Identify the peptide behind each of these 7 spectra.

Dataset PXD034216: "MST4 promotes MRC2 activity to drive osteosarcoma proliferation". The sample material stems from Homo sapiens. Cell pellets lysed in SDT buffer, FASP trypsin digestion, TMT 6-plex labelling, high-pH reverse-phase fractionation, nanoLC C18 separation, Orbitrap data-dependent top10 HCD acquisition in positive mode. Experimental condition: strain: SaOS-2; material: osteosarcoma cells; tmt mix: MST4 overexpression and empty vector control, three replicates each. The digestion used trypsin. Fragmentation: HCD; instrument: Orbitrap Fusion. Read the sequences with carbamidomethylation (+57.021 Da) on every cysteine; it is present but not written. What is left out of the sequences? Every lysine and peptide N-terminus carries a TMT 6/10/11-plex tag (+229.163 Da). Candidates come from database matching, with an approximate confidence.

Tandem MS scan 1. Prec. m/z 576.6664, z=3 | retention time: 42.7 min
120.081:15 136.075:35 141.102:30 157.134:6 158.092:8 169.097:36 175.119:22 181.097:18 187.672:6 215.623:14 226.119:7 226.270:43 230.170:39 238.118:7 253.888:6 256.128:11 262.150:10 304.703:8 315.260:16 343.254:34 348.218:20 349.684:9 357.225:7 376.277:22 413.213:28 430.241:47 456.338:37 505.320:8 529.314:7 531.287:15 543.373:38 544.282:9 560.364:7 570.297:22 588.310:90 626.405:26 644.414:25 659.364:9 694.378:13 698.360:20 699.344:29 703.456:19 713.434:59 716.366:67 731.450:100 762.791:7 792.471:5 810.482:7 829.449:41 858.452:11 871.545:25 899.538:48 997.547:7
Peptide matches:
1) LLSTSPALQGTPASR, 0.99
Organism: Homo sapiens; Observed mass: 1726.977 Da
Ions assigned: 141.102 [internal-PA-CO]; 158.092 [y1-NH3]; 169.097 [internal-PA]; 175.119 [y1]; 215.623 [y4^2+]; 230.170 [tag ion]; 238.118 [internal-SPA-H2O]; 256.128 [internal-SPA]; 262.150 [y2]; 315.260 [a1]; 343.254 [b1]; 349.684 [y7-H2O^2+]; 413.213 [y4-NH3]; 430.241 [y4]; 456.338 [b2]; 531.287 [y5]; 543.373 [b3]; 570.297 [y6-H2O]; 588.310 [y6]; 626.405 [b4-H2O]; 644.414 [b4]; 698.360 [y7-H2O]; 699.344 [y7-NH3]; 703.456 [a5]; 713.434 [b5-H2O]; 716.366 [y7]; 731.450 [b5]; 810.482 [b6-H2O]; 829.449 [y8]; 871.545 [a7]; 899.538 [b7]; 997.547 [y10]

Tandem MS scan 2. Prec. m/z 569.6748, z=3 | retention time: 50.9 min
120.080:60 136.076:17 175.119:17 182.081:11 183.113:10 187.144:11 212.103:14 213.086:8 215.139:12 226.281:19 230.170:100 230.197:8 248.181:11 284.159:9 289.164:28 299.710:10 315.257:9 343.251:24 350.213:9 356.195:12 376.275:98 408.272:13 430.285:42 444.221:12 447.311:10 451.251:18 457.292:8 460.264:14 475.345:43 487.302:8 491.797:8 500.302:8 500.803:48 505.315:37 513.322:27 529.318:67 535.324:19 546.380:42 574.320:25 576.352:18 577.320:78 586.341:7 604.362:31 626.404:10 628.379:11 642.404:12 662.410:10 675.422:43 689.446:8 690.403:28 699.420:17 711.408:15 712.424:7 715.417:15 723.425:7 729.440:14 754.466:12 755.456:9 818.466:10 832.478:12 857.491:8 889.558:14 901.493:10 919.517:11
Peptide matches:
1) SLM[Oxidation]IQTLEAVK, 0.99
Organism: Homo sapiens; Observed mass: 1706.003 Da
Ions assigned: 230.170 [tag ion]; 376.275 [y1]; 430.285 [b2]; 475.345 [y2]; 500.302 [y7-H2O^2+]; 500.803 [y7-NH3^2+]; 513.322 [b3-CH4SO]; 546.380 [y3]; 577.320 [b3]; 626.404 [b4-CH4SO]; 662.410 [a4]; 675.422 [y4]; 690.403 [b4]; 754.466 [b5-CH4SO]; 818.466 [b5]; 889.558 [y6]; 901.493 [b6-H2O]; 919.517 [b6]

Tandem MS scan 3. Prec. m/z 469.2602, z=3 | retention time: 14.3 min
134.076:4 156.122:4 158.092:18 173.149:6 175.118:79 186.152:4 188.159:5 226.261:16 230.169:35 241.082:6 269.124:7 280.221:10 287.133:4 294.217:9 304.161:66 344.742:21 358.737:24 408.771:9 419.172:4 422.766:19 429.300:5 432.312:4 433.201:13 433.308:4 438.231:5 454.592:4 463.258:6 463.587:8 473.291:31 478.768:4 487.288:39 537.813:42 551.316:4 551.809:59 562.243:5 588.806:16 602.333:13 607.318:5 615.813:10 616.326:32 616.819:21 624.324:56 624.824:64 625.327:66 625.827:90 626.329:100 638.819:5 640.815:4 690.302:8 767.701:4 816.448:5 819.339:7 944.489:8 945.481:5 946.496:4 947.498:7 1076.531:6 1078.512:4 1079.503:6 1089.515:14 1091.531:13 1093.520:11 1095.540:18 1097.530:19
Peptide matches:
1) KEQEEER, 0.99
Organism: Homo sapiens; Observed mass: 1404.759 Da
Ions assigned: 158.092 [y1-NH3]; 175.118 [y1]; 230.169 [tag ion]; 287.133 [y2-NH3]; 294.217 [b1^2+]; 304.161 [y2]; 358.737 [b2^2+]; 422.766 [b3^2+]; 433.201 [y3]; 463.258 [precursor-H2O^3+]; 463.587 [precursor-NH3^3+]; 478.768 [b4-NH3^2+]; 487.288 [b4^2+]; 551.809 [b5^2+]; 562.243 [y4]; 607.318 [b6-H2O^2+]; 616.326 [b6^2+]; 690.302 [y5]; 819.339 [y6]

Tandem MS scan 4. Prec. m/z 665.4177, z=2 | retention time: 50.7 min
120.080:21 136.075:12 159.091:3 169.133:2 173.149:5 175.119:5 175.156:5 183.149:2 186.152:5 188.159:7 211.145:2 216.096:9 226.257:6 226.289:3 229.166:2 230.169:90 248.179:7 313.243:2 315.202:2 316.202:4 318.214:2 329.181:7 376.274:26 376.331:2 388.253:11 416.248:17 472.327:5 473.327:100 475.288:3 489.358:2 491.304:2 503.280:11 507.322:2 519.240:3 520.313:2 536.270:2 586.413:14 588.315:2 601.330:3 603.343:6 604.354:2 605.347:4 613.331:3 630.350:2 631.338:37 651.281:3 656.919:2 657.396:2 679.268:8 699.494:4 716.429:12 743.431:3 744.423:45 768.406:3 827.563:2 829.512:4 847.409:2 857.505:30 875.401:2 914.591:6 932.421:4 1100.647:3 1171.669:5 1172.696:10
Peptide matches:
1) WSQIIPK, 0.99
Organism: Homo sapiens; Observed mass: 1328.821 Da
Ions assigned: 159.091 [immonium W]; 183.149 [internal-IP-CO]; 211.145 [internal-IP]; 216.096 [internal-SQ]; 230.169 [tag ion]; 329.181 [internal-SQI]; 376.274 [y1]; 388.253 [a1]; 416.248 [b1]; 473.327 [y2]; 475.288 [a2]; 503.280 [b2]; 586.413 [y3]; 603.343 [a3]; 613.331 [b3-H2O]; 631.338 [b3]; 699.494 [y4]; 716.429 [a4]; 744.423 [b4]; 829.512 [a5]; 857.505 [b5]; 914.591 [y6]

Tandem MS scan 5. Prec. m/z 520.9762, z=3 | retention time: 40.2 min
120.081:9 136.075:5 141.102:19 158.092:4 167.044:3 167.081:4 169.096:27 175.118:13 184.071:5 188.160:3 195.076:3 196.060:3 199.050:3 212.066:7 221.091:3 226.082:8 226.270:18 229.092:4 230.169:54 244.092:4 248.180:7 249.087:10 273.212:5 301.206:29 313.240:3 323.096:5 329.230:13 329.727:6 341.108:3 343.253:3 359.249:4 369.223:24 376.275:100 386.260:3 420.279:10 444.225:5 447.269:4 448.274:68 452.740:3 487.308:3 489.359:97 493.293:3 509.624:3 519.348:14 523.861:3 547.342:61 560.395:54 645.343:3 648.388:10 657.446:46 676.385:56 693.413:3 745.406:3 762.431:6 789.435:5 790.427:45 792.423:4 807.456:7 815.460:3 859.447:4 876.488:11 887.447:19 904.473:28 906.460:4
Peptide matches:
1) AFVENNPAIK, 0.99
Organism: Homo sapiens; Observed mass: 1559.907 Da
Ions assigned: 120.081 [immonium F]; 141.102 [internal-PA-CO]; 169.096 [internal-PA]; 226.082 [internal-EN-H2O]; 229.092 [internal-NN]; 230.169 [tag ion]; 244.092 [internal-EN]; 273.212 [a1]; 301.206 [b1]; 329.230 [y4^2+]; 359.249 [y1-NH3]; 376.275 [y1]; 420.279 [a2]; 448.274 [b2]; 489.359 [y2]; 519.348 [a3]; 547.342 [b3]; 560.395 [y3]; 648.388 [a4]; 657.446 [y4]; 676.385 [b4]; 762.431 [a5]; 790.427 [b5]; 887.447 [b6-NH3]; 904.473 [b6]

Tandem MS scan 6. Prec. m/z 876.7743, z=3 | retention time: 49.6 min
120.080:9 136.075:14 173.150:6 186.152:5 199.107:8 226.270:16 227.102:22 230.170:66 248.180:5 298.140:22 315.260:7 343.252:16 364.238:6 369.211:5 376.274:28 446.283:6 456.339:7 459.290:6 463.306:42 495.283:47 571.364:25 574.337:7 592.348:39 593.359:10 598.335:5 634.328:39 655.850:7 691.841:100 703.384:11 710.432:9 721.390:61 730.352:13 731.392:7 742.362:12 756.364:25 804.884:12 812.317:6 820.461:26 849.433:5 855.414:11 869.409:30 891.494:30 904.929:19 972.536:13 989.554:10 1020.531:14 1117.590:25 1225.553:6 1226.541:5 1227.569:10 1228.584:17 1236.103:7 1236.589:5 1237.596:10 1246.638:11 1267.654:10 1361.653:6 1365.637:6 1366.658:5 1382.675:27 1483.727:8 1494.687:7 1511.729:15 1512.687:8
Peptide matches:
1) LLDRFDYDDEPEAVEESK, 0.99
Organism: Homo sapiens; Observed mass: 2627.301 Da
Ions assigned: 120.080 [immonium F]; 136.075 [immonium Y]; 199.107 [internal-EP-CO]; 227.102 [internal-EP]; 230.170 [tag ion]; 298.140 [internal-PEA]; 315.260 [a1]; 343.252 [b1]; 364.238 [b4^2+]; 376.274 [y1]; 446.283 [y2-NH3]; 456.339 [b2]; 463.306 [y2]; 495.283 [b6^2+]; 571.364 [b3]; 574.337 [y3-H2O]; 592.348 [y3]; 634.328 [b8^2+]; 691.841 [b9^2+]; 703.384 [y4-H2O]; 710.432 [b4-NH3]; 721.390 [y4]; 756.364 [b10^2+]; 804.884 [b11^2+]; 820.461 [y5]; 869.409 [b12^2+]; 891.494 [y6]; 904.929 [b13^2+]; 972.536 [b6-NH3]; 989.554 [b6]; 1020.531 [y7]; 1117.590 [y8]; 1246.638 [y9]; 1267.654 [b8]; 1361.653 [y10]; 1365.637 [b9-NH3]; 1382.675 [b9]; 1483.727 [a10]; 1494.687 [b10-NH3]; 1511.729 [b10]

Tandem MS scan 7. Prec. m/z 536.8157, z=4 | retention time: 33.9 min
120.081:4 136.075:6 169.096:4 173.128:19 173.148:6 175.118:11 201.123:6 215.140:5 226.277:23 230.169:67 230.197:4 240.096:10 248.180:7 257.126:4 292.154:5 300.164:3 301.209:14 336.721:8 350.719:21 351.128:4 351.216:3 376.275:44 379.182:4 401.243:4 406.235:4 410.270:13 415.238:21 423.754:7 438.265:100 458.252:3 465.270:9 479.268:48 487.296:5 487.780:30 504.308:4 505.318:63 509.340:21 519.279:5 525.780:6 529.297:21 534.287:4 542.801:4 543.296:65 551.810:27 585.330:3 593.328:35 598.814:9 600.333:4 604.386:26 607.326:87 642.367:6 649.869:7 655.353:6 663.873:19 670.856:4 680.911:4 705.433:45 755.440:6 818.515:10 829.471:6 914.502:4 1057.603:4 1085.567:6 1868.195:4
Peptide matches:
1) RSQVEQQQLITVEK, 0.99
Organism: Homo sapiens; Observed mass: 2143.234 Da
Ions assigned: 173.128 [internal-TV-CO]; 201.123 [internal-TV]; 215.140 [internal-IT]; 230.169 [tag ion]; 257.126 [internal-QQ]; 350.719 [b4^2+]; 376.275 [y1]; 406.235 [b5-H2O^2+]; 415.238 [b5^2+]; 479.268 [b6^2+]; 505.318 [y2]; 534.287 [b7-H2O^2+]; 543.296 [b7^2+]; 598.814 [b8-NH3^2+]; 604.386 [y3]; 607.326 [b8^2+]; 655.353 [b9-NH3^2+]; 663.873 [b9^2+]; 705.433 [y4]; 818.515 [y5]; 829.471 [b5]